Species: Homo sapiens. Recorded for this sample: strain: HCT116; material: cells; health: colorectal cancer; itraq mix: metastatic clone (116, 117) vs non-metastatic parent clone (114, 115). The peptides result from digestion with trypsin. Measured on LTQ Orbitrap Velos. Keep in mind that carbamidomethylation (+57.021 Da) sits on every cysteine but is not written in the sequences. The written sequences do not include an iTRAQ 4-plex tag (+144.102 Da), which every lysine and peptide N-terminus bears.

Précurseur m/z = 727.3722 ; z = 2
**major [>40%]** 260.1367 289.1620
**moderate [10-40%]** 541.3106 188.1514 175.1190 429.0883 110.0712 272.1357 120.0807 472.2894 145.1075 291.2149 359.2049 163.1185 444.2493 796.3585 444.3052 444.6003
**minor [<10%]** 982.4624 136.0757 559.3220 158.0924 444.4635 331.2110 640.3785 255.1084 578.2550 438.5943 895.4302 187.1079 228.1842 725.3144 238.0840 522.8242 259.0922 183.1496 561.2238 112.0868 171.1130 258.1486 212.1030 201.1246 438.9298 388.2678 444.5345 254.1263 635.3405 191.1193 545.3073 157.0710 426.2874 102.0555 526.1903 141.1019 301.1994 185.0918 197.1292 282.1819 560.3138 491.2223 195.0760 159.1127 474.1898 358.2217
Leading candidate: DVLSVAFSSDNR
Posterior probability: 99%
Intensity explained: 58%; Backbone bonds with an ion: 9 of 11; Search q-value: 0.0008; Order not fixed by the main ion series: A6-F7, S9-D10
Peaks accounted for: 112.0868 (immonium R-NH3) | 120.0807 (immonium F) | 158.0924 (y1-NH3) | 159.1127 (internal SV-CO) | 171.1130 (internal VA) | 175.1190 (y1) | 187.1079 (internal SV) | 201.1246 (internal LS) | 260.1367 (b1) | 272.1357 (y2-NH3) | 289.1620 (y2) | 331.2110 (a2) | 359.2049 (b2) | 472.2894 (b3) | 474.1898 (y4-NH3) | 491.2223 (y4) | 541.3106 (b4-H2O) | 559.3220 (b4) | 561.2238 (y5-NH3) | 578.2550 (y5) | 640.3785 (b5-H2O) | 796.3585 (y7) | 895.4302 (y8) | 982.4624 (y9)